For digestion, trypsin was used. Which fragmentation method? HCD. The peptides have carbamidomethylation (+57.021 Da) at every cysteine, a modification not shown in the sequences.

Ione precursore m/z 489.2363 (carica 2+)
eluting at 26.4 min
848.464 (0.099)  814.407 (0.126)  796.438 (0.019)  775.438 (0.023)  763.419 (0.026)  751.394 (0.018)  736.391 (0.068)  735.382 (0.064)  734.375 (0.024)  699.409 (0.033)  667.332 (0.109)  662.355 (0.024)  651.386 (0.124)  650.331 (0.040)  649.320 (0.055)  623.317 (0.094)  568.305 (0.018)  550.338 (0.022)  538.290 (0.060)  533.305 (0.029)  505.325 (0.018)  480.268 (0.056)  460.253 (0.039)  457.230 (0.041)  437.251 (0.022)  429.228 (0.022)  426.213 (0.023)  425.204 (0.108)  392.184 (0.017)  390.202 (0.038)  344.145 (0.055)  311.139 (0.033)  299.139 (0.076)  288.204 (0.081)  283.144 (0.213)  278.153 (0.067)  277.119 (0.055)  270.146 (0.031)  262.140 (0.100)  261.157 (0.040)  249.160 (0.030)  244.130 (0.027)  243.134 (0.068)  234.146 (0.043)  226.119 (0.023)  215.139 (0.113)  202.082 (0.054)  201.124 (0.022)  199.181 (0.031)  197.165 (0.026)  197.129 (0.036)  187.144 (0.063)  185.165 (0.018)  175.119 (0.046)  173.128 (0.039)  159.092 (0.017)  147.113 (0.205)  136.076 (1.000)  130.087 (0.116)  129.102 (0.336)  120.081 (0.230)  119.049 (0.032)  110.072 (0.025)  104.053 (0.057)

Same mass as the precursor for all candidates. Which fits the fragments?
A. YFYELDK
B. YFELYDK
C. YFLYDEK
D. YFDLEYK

(B)
Matches among the b and y ions: 5 for A, 7 for B, 4 for C and 4 for D.

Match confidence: near certain, 99%
Interpreted peaks:
147.113  y1
262.140  y2
425.204  y3
538.290  y4
667.332  y5
814.407  y6
311.139  b2
129.102  y1-18
130.087  y1-17
244.130  y2-18
649.320  y5-18
283.144  a2
215.139  internal-EL-28
243.134  internal-EL
277.119  internal-FE
390.202  internal-FEL
392.184  internal-LYD
120.081  imm. F
136.076  imm. Y